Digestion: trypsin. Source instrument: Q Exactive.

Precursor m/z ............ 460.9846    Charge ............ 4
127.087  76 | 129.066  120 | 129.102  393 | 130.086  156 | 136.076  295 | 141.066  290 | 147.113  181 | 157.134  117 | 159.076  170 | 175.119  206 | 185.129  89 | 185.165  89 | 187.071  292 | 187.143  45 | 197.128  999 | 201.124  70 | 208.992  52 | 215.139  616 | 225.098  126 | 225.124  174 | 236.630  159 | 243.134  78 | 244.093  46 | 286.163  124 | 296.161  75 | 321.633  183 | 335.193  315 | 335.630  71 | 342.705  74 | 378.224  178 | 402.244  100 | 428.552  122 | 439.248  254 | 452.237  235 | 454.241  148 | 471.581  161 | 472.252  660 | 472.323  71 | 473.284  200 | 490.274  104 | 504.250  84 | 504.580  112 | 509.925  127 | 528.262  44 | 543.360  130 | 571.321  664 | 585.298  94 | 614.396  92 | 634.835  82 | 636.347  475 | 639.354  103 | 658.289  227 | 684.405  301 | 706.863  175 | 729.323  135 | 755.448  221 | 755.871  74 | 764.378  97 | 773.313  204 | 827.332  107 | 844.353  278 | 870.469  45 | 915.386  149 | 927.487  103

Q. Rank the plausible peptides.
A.
- ELADSRNQGDALVHSTK: 99%

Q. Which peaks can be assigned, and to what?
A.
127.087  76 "?" | 129.066  120 "?" | 129.102  393 "y(1)-H2O" | 130.086  156 "y(1)-NH3" | 136.076  295 "?" | 141.066  290 "?" | 147.113  181 "y(1)" | 157.134  117 "internal-LA-CO" | 159.076  170 "internal-AD-CO" | 175.119  206 "?" | 185.129  89 "internal-LA" | 185.165  89 "?" | 187.071  292 "internal-AD" | 187.143  45 "?" | 197.128  999 "?" | 201.124  70 "?" | 208.992  52 "?" | 215.139  616 "a(2)" | 225.098  126 "internal-HS" | 225.124  174 "b(2)-H2O" | 236.630  159 "y(4)(2+)" | 243.134  78 "b(2)" | 244.093  46 "internal-GDA" | 286.163  124 "y(5)(2+)" | 296.161  75 "b(3)-H2O" | 321.633  183 "?" | 335.193  315 "y(3)" | 335.630  71 "?" | 342.705  74 "y(6)(2+)" | 378.224  178 "y(7)(2+)" | 402.244  100 "?" | 428.552  122 "?" | 439.248  254 "?" | 452.237  235 "?" | 454.241  148 "y(4)-H2O" | 471.581  161 "y(13)(3+)" | 472.252  660 "y(4)" | 472.323  71 "?" | 473.284  200 "?" | 490.274  104 "?" | 504.250  84 "?" | 504.580  112 "?" | 509.925  127 "y(14)(3+)" | 528.262  44 "?" | 543.360  130 "?" | 571.321  664 "y(5)" | 585.298  94 "y(11)(2+)" | 614.396  92 "?" | 634.835  82 "?" | 636.347  475 "?" | 639.354  103 "?" | 658.289  227 "?" | 684.405  301 "y(6)" | 706.863  175 "y(13)(2+)" | 729.323  135 "?" | 755.448  221 "y(7)" | 755.871  74 "y(14)-NH3(2+)" | 764.378  97 "y(14)(2+)" | 773.313  204 "?" | 827.332  107 "?" | 844.353  278 "?" | 870.469  45 "y(8)" | 915.386  149 "?" | 927.487  103 "y(9)"

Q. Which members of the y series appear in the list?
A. y1, y3, y4, y5, y6, y7, y8, y9, y11, y13 and y14.